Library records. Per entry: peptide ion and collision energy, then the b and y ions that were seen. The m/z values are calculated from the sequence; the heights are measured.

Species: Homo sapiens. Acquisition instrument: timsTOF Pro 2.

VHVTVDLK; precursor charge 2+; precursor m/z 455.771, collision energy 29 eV
237.135 35 = b2
260.197 82 = y2
336.203 54 = b3
375.224 74 = y3
437.251 65 = b4
474.292 56 = y4
575.340 36 = y5
651.346 92 = b6
674.408 100 = y6
811.467 50 = y7

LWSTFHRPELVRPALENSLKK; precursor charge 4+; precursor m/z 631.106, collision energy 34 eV
275.208 100 = y2
300.171 35 = b2
387.203 37 = b3
388.292 57 = y3
464.743 66 = b7++
475.324 15 = y4
500.295 23 = y9++
589.367 26 = y5
684.422 49 = y12++
718.409 15 = y6
797.470 33 = y14++
810.444 41 = b13++
875.520 55 = y15++
902.531 40 = y8
928.479 28 = b7
967.026 48 = b16++
999.583 40 = y9
1067.563 47 = b18++
1124.105 28 = b19++
1593.932 53 = y14

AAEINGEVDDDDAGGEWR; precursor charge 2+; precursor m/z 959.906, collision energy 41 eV
272.124 80 = b3
361.198 60 = y2
385.208 74 = b4
499.251 100 = b5
547.262 70 = y4
604.284 48 = y5
675.321 66 = y6
685.315 69 = b7
784.384 80 = b8
790.348 28 = y7
899.411 74 = b9
1014.437 77 = b10
1020.402 82 = y9
1135.429 43 = y10
1234.497 77 = y11
1420.561 35 = y13
1534.604 9 = y14
1647.688 69 = y15

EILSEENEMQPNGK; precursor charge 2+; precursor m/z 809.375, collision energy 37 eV
356.218 73 = b3
415.230 100 = y4
543.289 90 = y5
674.329 27 = y6
701.335 61 = b6
815.378 55 = b7
917.415 39 = y8
1046.457 84 = y9
1262.532 57 = y11
1375.616 45 = y12

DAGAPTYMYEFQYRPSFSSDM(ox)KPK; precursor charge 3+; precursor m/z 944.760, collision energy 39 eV
187.071 100 = b2
244.093 76 = b3
315.130 46 = b4
412.183 36 = b5
513.230 21 = b6
519.296 32 = y4
648.324 37 = y11++
676.294 27 = b7
729.856 53 = y12++
867.419 21 = y14++
931.941 43 = y15++
1013.472 25 = y16++
1078.993 29 = y17++
1139.540 18 = y10
1160.524 33 = y18++
1211.048 40 = y19++
1246.509 34 = b11
1259.574 64 = y20++

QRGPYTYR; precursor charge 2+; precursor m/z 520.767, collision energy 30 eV
285.167 73 = b2
338.182 64 = y2
602.305 100 = b5
699.346 63 = y5
703.352 39 = b6
756.367 78 = y6
866.416 35 = b7

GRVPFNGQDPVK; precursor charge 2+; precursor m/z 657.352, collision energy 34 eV
343.234 100 = y3
671.362 68 = b6
856.442 45 = b8
904.452 53 = y8
971.469 47 = b9
1001.505 58 = y9
1068.522 46 = b10
1100.573 67 = y10
1167.591 41 = b11

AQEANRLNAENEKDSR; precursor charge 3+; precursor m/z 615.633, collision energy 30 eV
329.146 71 = b3
377.178 85 = y3
634.315 70 = y5
670.327 76 = b6
723.358 100 = y12++
748.358 14 = y6
783.411 43 = b7
823.398 63 = y14++
1516.746 6 = y13

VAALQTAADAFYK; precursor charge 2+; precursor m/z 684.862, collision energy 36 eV
242.150 100 = b3
310.176 44 = y2
355.234 36 = b4
457.245 44 = y3
483.293 66 = b5
528.282 46 = y4
584.340 59 = b6
643.309 74 = y5
655.377 12 = b7
714.346 37 = y6
726.414 78 = b8
785.383 55 = y7
886.430 67 = y8
912.479 34 = b10
1014.489 38 = y9
1127.573 45 = y10
1198.610 54 = y11

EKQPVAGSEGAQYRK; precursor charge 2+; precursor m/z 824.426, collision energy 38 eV
386.203 100 = b3
582.325 59 = b5
653.362 53 = b6
995.490 38 = y9
1066.528 70 = y10
1262.649 32 = y12

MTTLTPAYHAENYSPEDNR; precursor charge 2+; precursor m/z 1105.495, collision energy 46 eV
548.275 95 = b5
880.380 100 = y7
994.422 79 = y8
1194.502 95 = y10
1331.561 79 = y11
1662.714 65 = y14

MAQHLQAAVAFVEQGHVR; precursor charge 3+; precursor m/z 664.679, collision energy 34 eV
274.187 27 = y2
331.143 58 = b3
363.188 31 = y6++
390.695 59 = b7++
411.246 59 = y3
412.722 40 = y7++
426.213 46 = b8++
468.202 60 = b4
468.268 50 = y4
475.747 58 = b9++
486.257 30 = y8++
511.266 57 = b10++
521.775 79 = y9++
581.286 35 = b5
596.326 31 = y5
642.346 28 = y12++
698.856 42 = b13++
709.345 49 = b6
725.369 77 = y6
780.382 23 = b7
824.437 26 = y7
851.419 100 = b8
859.925 53 = b16++
895.476 27 = y16++
909.459 51 = b17++
950.488 90 = b9
971.506 41 = y8
1021.525 40 = b10
1042.543 32 = y9
1141.611 56 = y10
1168.593 28 = b11
1267.662 34 = b12

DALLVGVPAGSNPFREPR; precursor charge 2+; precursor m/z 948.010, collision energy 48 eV
272.172 100 = y2
300.155 79 = b3
557.315 64 = y4
569.329 48 = b6
1227.623 46 = y11
1623.849 47 = b16